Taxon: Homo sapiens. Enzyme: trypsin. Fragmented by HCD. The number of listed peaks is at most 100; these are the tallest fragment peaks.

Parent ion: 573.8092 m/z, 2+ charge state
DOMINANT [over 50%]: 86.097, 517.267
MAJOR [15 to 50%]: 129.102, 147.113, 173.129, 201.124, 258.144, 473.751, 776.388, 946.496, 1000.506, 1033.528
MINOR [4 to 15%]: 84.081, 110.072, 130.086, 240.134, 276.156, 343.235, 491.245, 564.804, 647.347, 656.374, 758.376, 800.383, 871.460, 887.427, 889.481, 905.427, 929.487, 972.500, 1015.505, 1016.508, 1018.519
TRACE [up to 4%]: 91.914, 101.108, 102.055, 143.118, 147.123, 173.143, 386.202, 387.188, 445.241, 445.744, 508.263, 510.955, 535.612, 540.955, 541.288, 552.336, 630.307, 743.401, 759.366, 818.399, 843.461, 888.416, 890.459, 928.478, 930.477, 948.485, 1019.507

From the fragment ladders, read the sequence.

With m/z 573.8092 and charge 2+, the precursor has a neutral mass of 1145.604 Da.

y series read C-terminus first; origin at water plus a proton (19.018):
y1 147.113: +128.095 = K
y2 276.156: +129.043 = E
y4 491.245: +215.089 = possibly N + T, or Q + S
y5 647.347: +156.102 = R
y6 776.388: +129.041 = E
y7 889.481: +113.093 = L/I
y8 946.496: +57.015 = G
y9 1033.528: +87.032 = S
Whole peptide (MH+) minus the last y ion: 113.08 = L/I

The b-ion series, read from the N-terminus, with a start of 1.007 (one proton):
b2 201.124: +200.117 = possibly L/I + S, or T + V
b3 258.144: +57.020 = G
b ion 656.374: +398.230 = unidentified residues
b ion 743.401: +87.027 = S
b ion 871.460: +128.059 = Q
b ion 1000.506: +129.046 = E
Gap between the last b ion and the whole peptide (MH+, less water): 128.09 = K

The peptide ISGLERSQEK is the match, with a theoretical mass of 1145.604 Da. The steps do not tell L from I, so the letters chosen there are not shown by the ladders.

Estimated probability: 0.99
Peak labels:
84.081  immonium K-NH3
86.097  immonium L/I
101.108  immonium K
102.055  immonium E
129.102  y1-H2O
130.086  y1-NH3
147.113  y1
173.129  a2
201.124  b2
240.134  b3-H2O
258.144  b3
276.156  y2
386.202  y3-H2O
387.188  y3-NH3
445.241  y7²⁺
445.744  y7²⁺ iso1
473.751  y8²⁺
491.245  y4
508.263  y9-H2O²⁺
517.267  y9²⁺
564.804  precursor-H2O²⁺
647.347  y5
656.374  b6
743.401  b7
758.376  y6-H2O
759.366  y6-NH3
776.388  y6
871.460  b8
889.481  y7
928.478  y8-H2O
946.496  y8
1000.506  b9
1016.508  y9-NH3
1033.528  y9